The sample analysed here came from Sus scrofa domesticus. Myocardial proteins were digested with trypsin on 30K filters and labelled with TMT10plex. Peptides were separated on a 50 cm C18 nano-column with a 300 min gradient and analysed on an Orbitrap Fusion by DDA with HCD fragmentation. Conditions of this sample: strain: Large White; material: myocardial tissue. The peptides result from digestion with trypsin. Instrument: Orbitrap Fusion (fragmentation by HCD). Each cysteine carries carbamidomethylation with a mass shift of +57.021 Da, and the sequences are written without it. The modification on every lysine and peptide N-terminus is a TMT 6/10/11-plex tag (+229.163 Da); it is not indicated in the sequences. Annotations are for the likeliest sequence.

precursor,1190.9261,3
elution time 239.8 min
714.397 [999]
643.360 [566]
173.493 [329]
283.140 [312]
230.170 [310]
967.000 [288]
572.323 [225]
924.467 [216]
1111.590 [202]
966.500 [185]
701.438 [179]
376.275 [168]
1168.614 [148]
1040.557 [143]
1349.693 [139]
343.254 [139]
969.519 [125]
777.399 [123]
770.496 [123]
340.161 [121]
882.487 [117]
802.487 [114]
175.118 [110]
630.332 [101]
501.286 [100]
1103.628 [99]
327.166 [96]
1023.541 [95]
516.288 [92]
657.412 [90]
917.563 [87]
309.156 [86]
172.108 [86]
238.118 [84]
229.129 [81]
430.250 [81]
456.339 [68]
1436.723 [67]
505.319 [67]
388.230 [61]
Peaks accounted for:
y1	175.118
intact tag	230.170
PGQ internal	283.140
PTQ-18 internal	309.156
PTQ internal	327.166
GPGQ internal	340.161
y3	388.230
b2	430.250
b3	501.286
y5	516.288
b4	572.323
y6	630.332
b5	643.360
b6	714.397
y7	777.399
b8	882.487
y8	924.467
b9	969.519
y9	1023.541
b10	1040.557
b11	1111.590
b12	1168.614
y12	1349.693
y13	1436.723
Suggested sequence: AEAAAAPASAAGPGQMSFTFASPTQVFFNGANVR (0.99)
Chemical formula: C156[13C]4H241N42[15N]O48S | Monoisotopic mass: 3569.7564 Da | Intensity explained: 68% | Bond coverage: 19 of 33 | Measured neutral mass: 3569.756 Da